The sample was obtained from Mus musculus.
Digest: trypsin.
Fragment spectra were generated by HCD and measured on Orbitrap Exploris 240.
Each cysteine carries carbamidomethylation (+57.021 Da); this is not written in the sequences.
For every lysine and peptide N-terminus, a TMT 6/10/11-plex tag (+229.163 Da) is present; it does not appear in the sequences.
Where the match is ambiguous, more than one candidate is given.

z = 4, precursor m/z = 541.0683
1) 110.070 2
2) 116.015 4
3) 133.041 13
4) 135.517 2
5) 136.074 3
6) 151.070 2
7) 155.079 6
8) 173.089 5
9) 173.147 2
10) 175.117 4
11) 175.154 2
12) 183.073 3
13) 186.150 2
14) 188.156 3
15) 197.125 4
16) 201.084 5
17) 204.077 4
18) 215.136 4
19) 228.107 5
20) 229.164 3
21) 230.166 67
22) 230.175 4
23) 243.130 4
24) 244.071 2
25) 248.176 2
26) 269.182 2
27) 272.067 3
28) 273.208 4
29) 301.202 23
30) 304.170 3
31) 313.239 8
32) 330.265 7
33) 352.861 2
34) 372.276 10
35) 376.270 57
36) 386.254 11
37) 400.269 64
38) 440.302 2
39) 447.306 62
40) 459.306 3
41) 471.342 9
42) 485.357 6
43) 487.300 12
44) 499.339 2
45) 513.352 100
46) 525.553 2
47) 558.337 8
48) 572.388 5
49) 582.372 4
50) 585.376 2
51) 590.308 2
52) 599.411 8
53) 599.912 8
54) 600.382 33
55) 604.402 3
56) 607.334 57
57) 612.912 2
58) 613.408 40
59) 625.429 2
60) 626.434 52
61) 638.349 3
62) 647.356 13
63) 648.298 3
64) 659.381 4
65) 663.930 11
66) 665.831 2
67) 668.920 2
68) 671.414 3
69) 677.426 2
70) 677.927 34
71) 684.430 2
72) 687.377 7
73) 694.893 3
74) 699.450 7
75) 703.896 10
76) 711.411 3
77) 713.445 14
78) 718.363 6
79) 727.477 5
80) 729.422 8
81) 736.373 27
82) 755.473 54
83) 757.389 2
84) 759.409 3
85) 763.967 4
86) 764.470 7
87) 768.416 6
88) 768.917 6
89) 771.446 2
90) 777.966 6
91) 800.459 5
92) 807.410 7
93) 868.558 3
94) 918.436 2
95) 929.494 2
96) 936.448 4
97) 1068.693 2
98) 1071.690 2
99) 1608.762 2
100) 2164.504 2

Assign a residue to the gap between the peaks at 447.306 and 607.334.
The gap equals 160.028 and corresponds to cysteine (C) with carbamidomethylation, which has a residue mass of 160.031.

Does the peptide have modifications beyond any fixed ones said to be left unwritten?
No, there is none to report.

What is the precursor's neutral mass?
2160.244 Da, found by subtracting 1.00728 from the m/z and multiplying the difference by 4.

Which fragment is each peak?
133.041 (imm(C(cam))), 173.089 (int EA-CO), 183.073 (int EA-H2O), 201.084 (int EA), 215.136 (int LE-CO), 230.166 (tag ion), 243.130 (int LE), 273.208 (a1), 301.202 (b1), 304.170 (y3²⁺), 372.276 (a2), 376.270 (y1), 400.269 (b2), 447.306 (y2), 459.306 (int KE-CO), 471.342 (int LK), 485.357 (a3), 487.300 (int KE), 513.352 (b3), 558.337 (int KEA), 582.372 (int ELK-H2O), 590.308 (y3-NH3), 600.382 (int ELK), 604.402 (b7-H2O²⁺), 607.334 (y3), 613.408 (b7²⁺), 626.434 (b4), 638.349 (y7-H2O²⁺), 647.356 (y7²⁺), 668.920 (b8-H2O²⁺), 671.414 (int LKEA), 677.927 (b8²⁺), 687.377 (int KEAE), 694.893 (y8-H2O²⁺), 703.896 (y8²⁺), 713.445 (b9²⁺), 718.363 (y4-H2O), 727.477 (a5), 729.422 (int ELKE), 736.373 (y4), 755.473 (b5), 759.409 (y9-H2O²⁺), 768.416 (y9²⁺), 768.917 (y9²⁺ M+1), 777.966 (b10²⁺), 807.410 (y5), 868.558 (b6), 918.436 (y6-H2O), 936.448 (y6)

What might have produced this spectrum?
AVILELKEAECAK, 99%

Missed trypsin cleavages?
1 left uncut: after K7.

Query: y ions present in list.
y1, y2, y3, y4, y5, y6, y7, y8 and y9.

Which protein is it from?
Thimet oligopeptidase (Thop1, Q8C1A5), residues 311 to 323.

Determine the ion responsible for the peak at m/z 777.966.
mz=777.966; ion=b10²⁺; description=the first 10 residues (AVILELKEAE), charge 2+